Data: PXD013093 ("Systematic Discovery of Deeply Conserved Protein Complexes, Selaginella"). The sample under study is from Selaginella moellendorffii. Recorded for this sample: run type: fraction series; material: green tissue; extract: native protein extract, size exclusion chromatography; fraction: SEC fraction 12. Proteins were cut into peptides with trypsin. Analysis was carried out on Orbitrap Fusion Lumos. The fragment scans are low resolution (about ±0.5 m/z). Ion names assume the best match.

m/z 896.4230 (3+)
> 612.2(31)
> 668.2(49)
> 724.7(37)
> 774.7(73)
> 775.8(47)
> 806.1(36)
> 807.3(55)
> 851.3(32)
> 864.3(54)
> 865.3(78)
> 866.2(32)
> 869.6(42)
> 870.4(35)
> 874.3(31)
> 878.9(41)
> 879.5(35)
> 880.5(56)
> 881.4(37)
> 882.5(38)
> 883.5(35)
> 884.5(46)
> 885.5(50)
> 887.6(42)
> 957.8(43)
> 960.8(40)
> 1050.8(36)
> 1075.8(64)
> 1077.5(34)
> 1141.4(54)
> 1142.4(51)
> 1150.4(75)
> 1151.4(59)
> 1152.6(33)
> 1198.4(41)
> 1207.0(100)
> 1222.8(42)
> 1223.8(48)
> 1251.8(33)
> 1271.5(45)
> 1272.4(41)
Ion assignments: 1207.0 b22^2, 1150.4 b21^2, 774.7 y7, 1075.8 y9, 807.3 b15^2, 775.8 y7+i, 1271.5 b23^2, 957.8 b17^2, 1222.8 y10, 960.8 y8
Match: ADAEAIHEGEEVTLM(ox)DWGNTIIEK
Assignment confidence: high
Mods: oxidation on M15; Precursor error: +1.5 ppm; Share of listed intensity explained: 32%; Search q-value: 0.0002; Protein: glutamate--tRNA ligase (SELMODRAFT_121308, D8SNX9); Organism: Selaginella moellendorffii; Observed mass: 2686.247 Da